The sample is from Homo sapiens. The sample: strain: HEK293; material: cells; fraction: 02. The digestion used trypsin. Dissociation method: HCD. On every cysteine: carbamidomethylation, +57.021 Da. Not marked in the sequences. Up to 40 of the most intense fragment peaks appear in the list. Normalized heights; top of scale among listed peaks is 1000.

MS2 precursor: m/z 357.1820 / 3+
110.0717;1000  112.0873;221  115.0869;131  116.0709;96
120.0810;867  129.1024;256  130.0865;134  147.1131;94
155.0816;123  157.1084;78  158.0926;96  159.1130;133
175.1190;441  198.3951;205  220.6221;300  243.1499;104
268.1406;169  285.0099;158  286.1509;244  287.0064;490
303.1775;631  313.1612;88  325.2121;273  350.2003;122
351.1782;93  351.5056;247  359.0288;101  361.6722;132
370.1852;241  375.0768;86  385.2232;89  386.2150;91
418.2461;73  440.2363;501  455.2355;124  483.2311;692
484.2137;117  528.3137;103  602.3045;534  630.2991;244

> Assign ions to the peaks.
{"175.1190": "y1", "303.1775": "y2", "440.2363": "y3", "220.6221": "y3^2+", "351.1782": "y5^2+", "268.1406": "b2", "483.2311": "b4", "630.2991": "b5", "157.1084": "y1-H2O", "158.0926": "y1-NH3", "286.1509": "y2-NH3", "455.2355": "a4", "602.3045": "a5", "351.5056": "prec-NH3^3+", "110.0717": "H immonium", "112.0873": "R-NH3 immonium", "120.0810": "F immonium"}

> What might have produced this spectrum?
{"[-17.0265]-QRTNFHQR": "99%"}

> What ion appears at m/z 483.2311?
m/z 483.2311 = b4; the first 4 residues (QRTN), charge 1+.

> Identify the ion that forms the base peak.
Peak at m/z 110.0717, assigned H immonium: the immonium ion of histidine.

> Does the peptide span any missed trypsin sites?
The number of missed sites is 1: after R2.

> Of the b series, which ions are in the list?
b2, b4 and b5.